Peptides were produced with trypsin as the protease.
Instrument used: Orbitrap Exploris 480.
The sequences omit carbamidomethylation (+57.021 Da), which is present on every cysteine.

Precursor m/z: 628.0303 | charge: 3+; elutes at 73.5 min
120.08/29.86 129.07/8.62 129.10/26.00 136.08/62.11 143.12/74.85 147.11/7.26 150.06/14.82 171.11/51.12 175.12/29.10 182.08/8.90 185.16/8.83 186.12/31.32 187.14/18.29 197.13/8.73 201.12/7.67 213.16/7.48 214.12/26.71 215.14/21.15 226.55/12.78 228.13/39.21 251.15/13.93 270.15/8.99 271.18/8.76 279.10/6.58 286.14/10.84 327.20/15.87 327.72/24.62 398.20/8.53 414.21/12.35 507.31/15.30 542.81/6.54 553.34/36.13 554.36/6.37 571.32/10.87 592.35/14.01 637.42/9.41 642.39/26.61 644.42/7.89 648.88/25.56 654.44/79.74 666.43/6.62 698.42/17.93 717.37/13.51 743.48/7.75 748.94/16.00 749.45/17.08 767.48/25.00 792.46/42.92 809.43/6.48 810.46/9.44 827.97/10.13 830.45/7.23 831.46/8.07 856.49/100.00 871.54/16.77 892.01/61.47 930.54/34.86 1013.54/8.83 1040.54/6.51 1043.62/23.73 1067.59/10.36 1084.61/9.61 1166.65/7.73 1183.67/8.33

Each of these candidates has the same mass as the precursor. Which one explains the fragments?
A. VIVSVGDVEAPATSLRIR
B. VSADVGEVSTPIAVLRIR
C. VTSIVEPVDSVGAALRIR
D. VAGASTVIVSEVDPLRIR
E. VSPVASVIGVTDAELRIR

Candidate D. Matched b and y fragment ions: 4 for A, 2 for B, 3 for C, 16 for D and 3 for E.

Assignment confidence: confident
Peak labels: {"int(AG)": 129.07, "a2+": 143.12, "b2+": 171.11, "y1+": 175.12, "int(VI-CO)": 185.16, "int(TV)": 201.12, "int(VI)": 213.16, "b3+": 228.13, "y2-NH3+": 271.18, "y5++": 327.72, "y9++": 542.81, "y10++": 592.35, "y5-NH3+": 637.42, "y11++": 648.88, "y5+": 654.44, "y12++": 698.42, "y13++": 748.94, "y13++ isotope": 749.45, "y14++": 792.46, "y15++": 827.97, "y16++": 856.49, "y17++": 892.01, "y9-NH3+": 1067.59, "y9+": 1084.61, "y10-NH3+": 1166.65, "y10+": 1183.67}